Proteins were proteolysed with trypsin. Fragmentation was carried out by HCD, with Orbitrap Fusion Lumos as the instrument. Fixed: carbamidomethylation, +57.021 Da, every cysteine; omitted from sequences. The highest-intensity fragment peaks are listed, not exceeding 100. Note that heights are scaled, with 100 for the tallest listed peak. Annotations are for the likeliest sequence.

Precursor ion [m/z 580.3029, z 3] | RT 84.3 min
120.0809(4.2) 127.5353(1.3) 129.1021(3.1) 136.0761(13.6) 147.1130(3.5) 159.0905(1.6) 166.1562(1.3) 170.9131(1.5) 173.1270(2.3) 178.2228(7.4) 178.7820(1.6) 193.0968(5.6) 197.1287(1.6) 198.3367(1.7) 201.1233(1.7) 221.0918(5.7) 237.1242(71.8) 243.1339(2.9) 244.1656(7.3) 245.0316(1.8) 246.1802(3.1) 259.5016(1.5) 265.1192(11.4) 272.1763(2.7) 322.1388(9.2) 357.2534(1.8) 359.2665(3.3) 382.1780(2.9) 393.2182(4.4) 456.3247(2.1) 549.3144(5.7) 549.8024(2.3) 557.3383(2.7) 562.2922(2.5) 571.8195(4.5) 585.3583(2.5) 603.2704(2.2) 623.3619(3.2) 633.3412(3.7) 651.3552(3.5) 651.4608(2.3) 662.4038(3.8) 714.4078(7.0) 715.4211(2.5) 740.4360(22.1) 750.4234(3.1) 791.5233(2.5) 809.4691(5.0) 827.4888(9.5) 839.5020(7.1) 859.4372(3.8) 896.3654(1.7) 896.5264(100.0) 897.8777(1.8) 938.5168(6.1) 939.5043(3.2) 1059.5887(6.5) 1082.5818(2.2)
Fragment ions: 147.1130 (y(1) +K) | 244.1656 (y(2) +P) | 357.2534 (y(3) +L) | 456.3247 (y(4) +V) | 585.3583 (y(5) +E) | 714.4078 (y(6) +E) | 827.4888 (y(7) +L) | 129.1021 (y(1)-H2O) | 809.4691 (y(7)-H2O) | 938.5168 (y(8)-NH3) | 603.2704 (b(6)-H2O) | 120.0809 (Imm-F) | 136.0761 (Imm-Y)
Peptide: FSIEGSYQLEEVLPK
Confidence in the match: very strong
Other candidates: none found
Modified residues: none
Elemental formula: C80H123N17O26
Cleavages seen: 7 of 14
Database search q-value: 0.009
Precursor neutral mass: 1737.887 Da
Order taken from the database: F1-Q8
Looks chimeric with: TYGVSFFLVK, 2+, precursor 580.82. Ions: 246.1802 (y(2)) | 265.1192 (b(2)) | 322.1388 (b(3)) | 359.2665 (y(3)) | 740.4360 (y(6)) | 839.5020 (y(7)) | 896.5264 (y(8)) | 1059.5887 (y(9))